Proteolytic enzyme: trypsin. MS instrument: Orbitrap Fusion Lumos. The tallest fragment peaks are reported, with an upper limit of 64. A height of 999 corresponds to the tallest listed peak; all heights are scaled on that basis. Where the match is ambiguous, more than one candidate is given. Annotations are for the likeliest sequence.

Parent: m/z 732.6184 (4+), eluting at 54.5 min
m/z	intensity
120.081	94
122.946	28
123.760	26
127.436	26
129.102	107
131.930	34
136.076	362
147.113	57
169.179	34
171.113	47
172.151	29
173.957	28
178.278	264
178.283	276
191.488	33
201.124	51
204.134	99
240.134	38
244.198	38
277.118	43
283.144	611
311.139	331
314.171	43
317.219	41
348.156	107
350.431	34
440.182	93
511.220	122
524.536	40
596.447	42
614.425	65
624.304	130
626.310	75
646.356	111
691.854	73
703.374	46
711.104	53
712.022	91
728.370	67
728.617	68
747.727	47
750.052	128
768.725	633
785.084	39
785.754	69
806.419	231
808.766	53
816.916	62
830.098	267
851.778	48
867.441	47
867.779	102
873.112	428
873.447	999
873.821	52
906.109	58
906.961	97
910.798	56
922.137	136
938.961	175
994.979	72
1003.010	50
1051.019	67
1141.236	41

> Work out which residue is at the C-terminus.
K = lysine.

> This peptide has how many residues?
The peptide has 26 residues.

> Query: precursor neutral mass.
By the relation M = (m/z − 1.00728) × 4, M is 2926.444 Da.

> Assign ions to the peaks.
147.113 y1 +K, 204.134 y2 +G, 317.219 y3 +I, 614.425 y6 +IIA, 646.356 y12 2+, 816.916 y15 2+ +PED, 938.961 y17 2+ +PM[Oxidation], 626.310 y17 3+, 1003.010 y18 2+ +K, 712.022 y19 3+ +E, 768.725 y21 3+ +GL, 806.419 y22 3+ +L, 830.098 y23 3+ +A, 873.112 y24 3+ +E, 922.137 y25 3+ +F, 691.854 y25 4+, 311.139 b2 +YF, 440.182 b3 +E, 511.220 b4 +A, 624.304 b5 +L, 129.102 y1-H2O, 906.961 y17-CH4SO 2+, 283.144 a2, 728.370 parent-NH3 4+, 171.113 int LG, 277.118 int FE, 314.171 int EAL, 348.156 int FEA, 120.081 Imm-F, 136.076 Imm-Y, 728.617 parent-NH3 4+ iso1, 873.447 y24 3+ iso1

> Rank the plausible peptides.
YFEALGLEKPM[Oxidation]PEDGYRGEDIIAIGK
Match probability: 99%